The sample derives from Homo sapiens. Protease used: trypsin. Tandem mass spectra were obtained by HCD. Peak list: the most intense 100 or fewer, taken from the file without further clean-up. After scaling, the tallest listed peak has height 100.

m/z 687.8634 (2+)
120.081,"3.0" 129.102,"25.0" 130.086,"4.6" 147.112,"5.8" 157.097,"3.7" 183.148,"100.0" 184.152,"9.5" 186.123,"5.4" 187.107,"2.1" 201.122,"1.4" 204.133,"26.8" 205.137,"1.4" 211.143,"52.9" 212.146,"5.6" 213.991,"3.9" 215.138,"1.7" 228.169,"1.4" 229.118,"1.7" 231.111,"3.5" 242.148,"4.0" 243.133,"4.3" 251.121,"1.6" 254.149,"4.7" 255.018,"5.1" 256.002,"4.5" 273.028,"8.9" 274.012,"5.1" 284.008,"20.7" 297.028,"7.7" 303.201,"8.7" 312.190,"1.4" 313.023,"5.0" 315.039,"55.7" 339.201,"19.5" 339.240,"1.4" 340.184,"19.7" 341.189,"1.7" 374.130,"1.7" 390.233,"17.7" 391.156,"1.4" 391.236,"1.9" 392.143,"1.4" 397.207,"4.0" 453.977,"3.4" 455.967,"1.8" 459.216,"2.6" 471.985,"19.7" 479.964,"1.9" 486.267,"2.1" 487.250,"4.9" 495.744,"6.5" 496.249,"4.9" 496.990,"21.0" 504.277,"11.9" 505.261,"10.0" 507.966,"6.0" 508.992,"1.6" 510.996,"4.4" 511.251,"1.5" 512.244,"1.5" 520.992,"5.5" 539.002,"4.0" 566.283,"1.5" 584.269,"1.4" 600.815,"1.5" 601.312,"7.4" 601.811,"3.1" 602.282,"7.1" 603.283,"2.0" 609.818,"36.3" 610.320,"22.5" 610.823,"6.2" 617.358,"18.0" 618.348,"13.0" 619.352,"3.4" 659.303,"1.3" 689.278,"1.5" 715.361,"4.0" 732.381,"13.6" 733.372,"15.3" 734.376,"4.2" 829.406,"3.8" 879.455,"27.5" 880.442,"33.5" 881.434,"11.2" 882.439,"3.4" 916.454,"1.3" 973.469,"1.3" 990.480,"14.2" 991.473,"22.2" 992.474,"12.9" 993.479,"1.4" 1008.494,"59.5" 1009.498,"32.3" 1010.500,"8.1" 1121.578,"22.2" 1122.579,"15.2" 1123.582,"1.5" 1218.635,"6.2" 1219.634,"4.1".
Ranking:
1. GVPLQ(+0.98)FDINSVGK	0.55
2. GVPLQFDIN(+0.98)SVGK	0.40
Positional isomers that this scan does not fully resolve.
From protein: UAP56-interacting factor (FYTTD1, Q96QD9); Protein positions: 273-285; Taxon: Homo sapiens; Neutral mass: 1373.712 Da
Peak assignments, taking the likeliest candidate:
- Imm-F, 120.081
- a2, 129.102
- y1-NH3, 130.086
- y1, 147.112
- b2, 157.097
- y2-H2O, 186.123
- y2-NH3, 187.107
- y2, 204.133
- y2 isotope, 205.137
- b3, 254.149
- y3, 303.201
- int(PLQ(+0.98)), 340.184
- int(PLQ(+0.98)) isotope, 341.189
- y4, 390.233
- y4 isotope, 391.236
- int(Q(+0.98)FD), 392.143
- y5-H2O, 486.267
- y5-NH3, 487.250
- y9-H2O 2+, 495.744
- y9-H2O 2+ isotope, 496.249
- y5, 504.277
- y11-H2O 2+, 600.815
- y11-NH3 2+, 601.312
- y11-NH3 2+ isotope, 601.811
- int(PLQ(+0.98)FD), 602.282
- int(PLQ(+0.98)FD) isotope, 603.283
- y11 2+, 609.818
- y11 2+ isotope, 610.320
- y11 2+ 2nd isotope, 610.823
- y6, 617.358
- y7-NH3, 715.361
- y7, 732.381
- y8, 879.455
- y9-H2O, 990.480
- y9-NH3, 991.473
- y9-NH3 isotope, 992.474
- y9-NH3 2nd isotope, 993.479
- y9, 1008.494
- y9 isotope, 1009.498
- y9 2nd isotope, 1010.500
- y10, 1121.578
- y10 isotope, 1122.579
- y10 2nd isotope, 1123.582
- y11, 1218.635
- y11 isotope, 1219.634